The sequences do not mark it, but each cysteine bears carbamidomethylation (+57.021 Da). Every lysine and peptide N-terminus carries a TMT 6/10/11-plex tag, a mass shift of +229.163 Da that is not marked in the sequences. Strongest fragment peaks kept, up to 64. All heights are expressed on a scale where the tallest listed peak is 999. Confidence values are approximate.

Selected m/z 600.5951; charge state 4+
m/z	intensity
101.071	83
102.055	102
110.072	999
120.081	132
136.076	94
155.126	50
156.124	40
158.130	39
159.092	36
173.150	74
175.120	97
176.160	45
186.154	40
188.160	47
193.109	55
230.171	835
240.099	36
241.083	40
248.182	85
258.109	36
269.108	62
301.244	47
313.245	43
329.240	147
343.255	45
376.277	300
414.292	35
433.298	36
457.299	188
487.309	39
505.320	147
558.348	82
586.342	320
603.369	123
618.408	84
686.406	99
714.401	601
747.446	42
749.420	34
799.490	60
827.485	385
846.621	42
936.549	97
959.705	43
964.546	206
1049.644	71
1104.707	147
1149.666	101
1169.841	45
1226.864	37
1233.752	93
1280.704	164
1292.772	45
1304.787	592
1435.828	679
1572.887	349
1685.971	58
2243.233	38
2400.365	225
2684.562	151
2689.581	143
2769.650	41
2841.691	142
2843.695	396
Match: VQEQLHMAEKELEK
Probability: 99%
Next best: none
Share of listed intensity explained: 71%
Bonds covered: 13 of 13
Precursor neutral mass: 2398.351 Da
Order not shown by the fragments: none
Fragment ions:
101.071	83	immonium Q
102.055	102	immonium E
110.072	999	immonium H
120.081	132	unassigned
136.076	94	unassigned
155.126	50	unassigned
156.124	40	unassigned
158.130	39	unassigned
159.092	36	unassigned
173.150	74	unassigned
175.120	97	unassigned
176.160	45	unassigned
186.154	40	unassigned
188.160	47	unassigned
193.109	55	unassigned
230.171	835	cleaved tag
240.099	36	internal QE-H2O
241.083	40	unassigned
248.182	85	unassigned
258.109	36	internal QE
269.108	62	internal HM
301.244	47	a1
313.245	43	unassigned
329.240	147	b1
343.255	45	unassigned
376.277	300	y1
414.292	35	unassigned
433.298	36	unassigned
457.299	188	b2
487.309	39	y2-H2O
505.320	147	y2
558.348	82	a3
586.342	320	b3
603.369	123	unassigned
618.408	84	y3
686.406	99	a4
714.401	601	b4
747.446	42	y4
749.420	34	unassigned
799.490	60	a5
827.485	385	b5
846.621	42	unassigned
936.549	97	a6
959.705	43	unassigned
964.546	206	b6
1049.644	71	unassigned
1104.707	147	y5
1149.666	101	unassigned
1169.841	45	unassigned
1226.864	37	unassigned
1233.752	93	y6
1280.704	164	unassigned
1292.772	45	unassigned
1304.787	592	y7
1435.828	679	y8
1572.887	349	y9
1685.971	58	y10
2243.233	38	unassigned
2400.365	225	unassigned
2684.562	151	unassigned
2689.581	143	unassigned
2769.650	41	unassigned
2841.691	142	unassigned
2843.695	396	unassigned

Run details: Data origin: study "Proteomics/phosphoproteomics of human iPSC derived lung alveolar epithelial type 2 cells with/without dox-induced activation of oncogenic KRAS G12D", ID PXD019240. Taxon: Homo sapiens. Sample conditions: strain: iPSC line with NKX2-1 GFP and SFTPC tdTomato reporters; material: iPSC-derived alveolar epithelial type 2 cells; genotype: doxycycline-inducible KRAS G12D in AAVS1; extract: whole proteome; tmt mix: doxycycline vs vehicle. The enzyme used for digestion was trypsin. Tandem mass spectra were obtained on Q Exactive HF-X. Processing: isotope clusters collapsed and converted to charge 1; other peaks left as measured.